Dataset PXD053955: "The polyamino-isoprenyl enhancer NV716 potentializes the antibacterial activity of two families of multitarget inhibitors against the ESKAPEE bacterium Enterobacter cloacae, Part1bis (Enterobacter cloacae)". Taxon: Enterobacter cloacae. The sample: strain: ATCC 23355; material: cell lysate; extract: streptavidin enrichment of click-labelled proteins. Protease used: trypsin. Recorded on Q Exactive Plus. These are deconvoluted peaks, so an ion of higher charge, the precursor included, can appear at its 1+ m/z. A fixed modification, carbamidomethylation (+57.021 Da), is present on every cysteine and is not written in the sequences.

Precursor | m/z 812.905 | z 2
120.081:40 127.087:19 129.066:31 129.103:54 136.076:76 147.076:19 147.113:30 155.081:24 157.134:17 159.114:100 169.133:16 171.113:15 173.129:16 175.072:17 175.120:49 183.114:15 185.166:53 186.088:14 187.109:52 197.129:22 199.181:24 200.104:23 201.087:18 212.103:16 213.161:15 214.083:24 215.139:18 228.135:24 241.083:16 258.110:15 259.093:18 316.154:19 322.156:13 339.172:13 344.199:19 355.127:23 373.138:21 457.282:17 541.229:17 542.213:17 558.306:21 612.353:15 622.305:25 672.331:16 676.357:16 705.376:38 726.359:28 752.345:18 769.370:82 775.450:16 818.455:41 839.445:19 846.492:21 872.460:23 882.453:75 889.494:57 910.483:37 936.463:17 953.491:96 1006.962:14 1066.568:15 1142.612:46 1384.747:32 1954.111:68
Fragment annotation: immonium F = 120.081, a2 = 159.114, y1 = 175.120, b2 = 187.109, b3 = 316.154, y2 = 322.156, int(EEN-H2O) = 355.127, int(EEN) = 373.138, b5-H2O = 541.229, b5-NH3 = 542.213, y4-CH4SO = 558.306, y4 = 622.305, b6 = 672.331, y5-CH4SO = 705.376, y5-NH3 = 752.345, y5 = 769.370, y6-CH4SO = 818.455, y6 = 882.453, y7-CH4SO = 889.494, y7-NH3 = 936.463, y7 = 953.491, y8 = 1066.568
Putative peptide: SVEENLALFEK(carb)M(ox)R
Probability: 90%
Modified residues: carbamylation on K11 and oxidation on M12
Calculated monoisotopic mass: 1623.7927 Da
Matched intensity: 45%
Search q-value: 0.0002
Protein match: Glutamine--tRNA ligase (glnS, A0ABD0BRV9)
Residues: 150-162
Precursor neutral mass: 1623.795 Da